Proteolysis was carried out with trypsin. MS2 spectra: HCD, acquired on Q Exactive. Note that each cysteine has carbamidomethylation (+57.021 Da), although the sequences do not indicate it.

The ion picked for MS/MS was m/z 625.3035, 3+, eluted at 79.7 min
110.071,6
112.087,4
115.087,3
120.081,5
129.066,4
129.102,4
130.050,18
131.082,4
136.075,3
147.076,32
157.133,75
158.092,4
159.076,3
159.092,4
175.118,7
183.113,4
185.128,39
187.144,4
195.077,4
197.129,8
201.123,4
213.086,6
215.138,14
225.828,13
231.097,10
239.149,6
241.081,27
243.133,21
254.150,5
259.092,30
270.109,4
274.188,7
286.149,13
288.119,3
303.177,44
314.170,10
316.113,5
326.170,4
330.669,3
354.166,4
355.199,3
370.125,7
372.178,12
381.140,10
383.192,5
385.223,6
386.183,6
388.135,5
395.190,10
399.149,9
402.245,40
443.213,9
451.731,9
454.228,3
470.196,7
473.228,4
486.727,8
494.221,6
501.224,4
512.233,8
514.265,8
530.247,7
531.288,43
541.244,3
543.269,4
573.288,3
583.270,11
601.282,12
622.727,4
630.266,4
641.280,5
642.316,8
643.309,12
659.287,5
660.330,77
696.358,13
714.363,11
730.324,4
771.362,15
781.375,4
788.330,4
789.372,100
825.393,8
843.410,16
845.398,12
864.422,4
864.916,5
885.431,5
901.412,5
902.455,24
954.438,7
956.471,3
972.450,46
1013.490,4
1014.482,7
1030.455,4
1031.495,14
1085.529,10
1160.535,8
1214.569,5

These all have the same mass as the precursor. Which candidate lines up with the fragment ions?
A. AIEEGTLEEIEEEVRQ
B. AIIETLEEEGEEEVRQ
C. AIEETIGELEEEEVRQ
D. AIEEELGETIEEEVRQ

Select A (AIEEGTLEEIEEEVRQ).

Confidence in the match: 99%
Matched peaks: immonium R-NH3 (112.087), y1-H2O (129.066), y1-NH3 (130.050), int GT-CO (131.082), y1 (147.076), a2 (157.133), int GT (159.076), b2 (185.128), int TL-CO (187.144), int TL-H2O (197.129), int TL (215.138), int EE-CO (231.097), int EE-H2O (241.081), int IE (243.133), int EE (259.092), int EGT-H2O (270.109), y2-NH3 (286.149), int EGT (288.119), y2 (303.177), b3 (314.170), int EEG (316.113), y5++ (330.669), int IEE-H2O (354.166), int EEE-H2O (370.125), int IEE (372.178), y3-NH3 (385.223), y6-H2O++ (386.183), int EEE (388.135), y6++ (395.190), y3 (402.245), b4 (443.213), y7++ (451.731), y4-NH3 (514.265), y4 (531.288), a6 (573.288), b6-H2O (583.270), b6 (601.282), y5-H2O (642.316), y5-NH3 (643.309), y5 (660.330), b7-H2O (696.358), b7 (714.363), y6-H2O (771.362), y6 (789.372), b8-H2O (825.393), b8 (843.410), y14++ (845.398), b15++ (864.422), b15++ isotope (864.916), y7-NH3 (885.431), y7 (902.455), b9-H2O (954.438), b9 (972.450), y8-H2O (1013.490), y8 (1031.495), b10 (1085.529), y9 (1160.535), b11 (1214.569)